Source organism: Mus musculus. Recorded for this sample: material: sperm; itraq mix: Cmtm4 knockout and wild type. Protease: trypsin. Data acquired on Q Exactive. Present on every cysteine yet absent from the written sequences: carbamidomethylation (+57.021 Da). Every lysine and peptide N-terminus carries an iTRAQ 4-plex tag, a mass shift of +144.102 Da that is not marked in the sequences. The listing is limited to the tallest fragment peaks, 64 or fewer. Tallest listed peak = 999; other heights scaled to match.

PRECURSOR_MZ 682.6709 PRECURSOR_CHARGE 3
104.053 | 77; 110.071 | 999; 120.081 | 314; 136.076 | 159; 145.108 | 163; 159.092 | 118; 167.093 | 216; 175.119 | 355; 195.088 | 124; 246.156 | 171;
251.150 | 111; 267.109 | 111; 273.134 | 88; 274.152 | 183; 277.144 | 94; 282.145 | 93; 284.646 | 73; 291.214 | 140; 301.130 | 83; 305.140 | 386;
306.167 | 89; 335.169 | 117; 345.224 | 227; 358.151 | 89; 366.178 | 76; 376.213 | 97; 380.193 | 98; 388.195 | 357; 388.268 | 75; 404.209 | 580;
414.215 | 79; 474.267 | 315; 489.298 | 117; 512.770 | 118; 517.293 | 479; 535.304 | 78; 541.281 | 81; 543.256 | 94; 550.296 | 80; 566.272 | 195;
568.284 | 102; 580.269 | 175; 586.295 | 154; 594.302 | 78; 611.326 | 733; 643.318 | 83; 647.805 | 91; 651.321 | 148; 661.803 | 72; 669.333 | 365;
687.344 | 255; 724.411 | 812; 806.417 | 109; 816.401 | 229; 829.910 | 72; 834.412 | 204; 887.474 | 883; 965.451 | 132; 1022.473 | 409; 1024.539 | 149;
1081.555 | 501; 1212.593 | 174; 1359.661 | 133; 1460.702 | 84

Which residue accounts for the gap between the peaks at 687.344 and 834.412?
The gap is 147.068, which matches phenylalanine (F), residue mass 147.068.

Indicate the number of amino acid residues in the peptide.
16 amino acid residues.

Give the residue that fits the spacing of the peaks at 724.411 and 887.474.
Observed difference: 163.063. Matching residue: tyrosine (Y). Residue mass: 163.063.

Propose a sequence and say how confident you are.
1. ENPTTFMGHYLHEVAR (prob. 99%)

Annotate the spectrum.
imm. M	104.053
imm. H	110.071
imm. F	120.081
imm. Y	136.076
whole tag	145.108
int(GH-CO)	167.093
y1	175.119
int(GH)	195.088
y2	246.156
int(LH)	251.150
int(HE)	267.109
int(HY-CO)	273.134
b1	274.152
int(HY)	301.130
y5++	306.167
y3	345.224
int(GHY)	358.151
int(HEV)	366.178
int(LHE)	380.193
b2	388.195
int(HYL)	414.215
y4	474.267
y8++	512.770
y9++	541.281
int(YLHE)	543.256
b4-H2O	568.284
b9++	580.269
b4	586.295
y5-NH3	594.302
y5	611.326
b10++	661.803
b5-H2O	669.333
b5	687.344
y6	724.411
a6	806.417
b6-H2O	816.401
y14++	829.910
b6	834.412
y7	887.474
b7	965.451
b8	1022.473
y8	1024.539
y9	1081.555
y10	1212.593
y11	1359.661
y12	1460.702

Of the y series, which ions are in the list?
y1, y2, y3, y4, y5, y6, y7, y8, y9, y10, y11, y12 and y14.

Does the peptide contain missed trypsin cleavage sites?
No missed sites.

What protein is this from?
Albumin (Alb, P07724), residues 153 to 168.